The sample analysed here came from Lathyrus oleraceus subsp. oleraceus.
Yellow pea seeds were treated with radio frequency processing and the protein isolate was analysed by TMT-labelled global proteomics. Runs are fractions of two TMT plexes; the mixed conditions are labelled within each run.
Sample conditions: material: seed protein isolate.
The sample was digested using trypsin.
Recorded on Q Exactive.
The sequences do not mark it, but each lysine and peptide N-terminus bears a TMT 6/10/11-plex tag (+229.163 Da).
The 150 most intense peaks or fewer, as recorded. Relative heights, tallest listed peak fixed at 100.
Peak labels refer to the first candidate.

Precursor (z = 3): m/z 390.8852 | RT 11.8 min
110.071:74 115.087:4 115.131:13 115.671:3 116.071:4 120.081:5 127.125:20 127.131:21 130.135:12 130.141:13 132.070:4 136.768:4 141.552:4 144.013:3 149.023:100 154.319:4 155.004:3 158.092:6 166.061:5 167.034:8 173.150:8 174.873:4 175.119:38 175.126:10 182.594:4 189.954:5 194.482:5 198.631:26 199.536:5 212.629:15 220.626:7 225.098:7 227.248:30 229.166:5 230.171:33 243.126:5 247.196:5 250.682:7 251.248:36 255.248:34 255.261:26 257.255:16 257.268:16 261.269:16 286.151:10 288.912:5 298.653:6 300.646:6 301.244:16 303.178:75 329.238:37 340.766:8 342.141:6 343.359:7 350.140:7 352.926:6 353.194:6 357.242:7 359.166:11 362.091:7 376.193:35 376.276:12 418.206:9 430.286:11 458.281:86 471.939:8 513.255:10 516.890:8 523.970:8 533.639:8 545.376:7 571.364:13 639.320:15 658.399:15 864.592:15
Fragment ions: 110.07 = Imm-H | 127.13 = reporter ion | 127.13 = reporter ion | 130.14 = reporter ion | 130.14 = reporter ion | 158.09 = y1-NH3 | 175.12 = y1 | 230.17 = cleaved tag | 300.65 = y5++ | 301.24 = a1 | 329.24 = b1 | 359.17 = y3-NH3 | 376.19 = y3 | 430.29 = a2 | 458.28 = b2 | 513.26 = y4 | 571.36 = b3 | 658.40 = b4
Sequence: VELSHNSR
Probability correct: 98%
Modified residues: only the fixed ones
Calculated mass: 1169.6356 Da
Intensity explained: 40%
Protein's organism: Pisum sativum
Residues the ladder does not order: N6-S7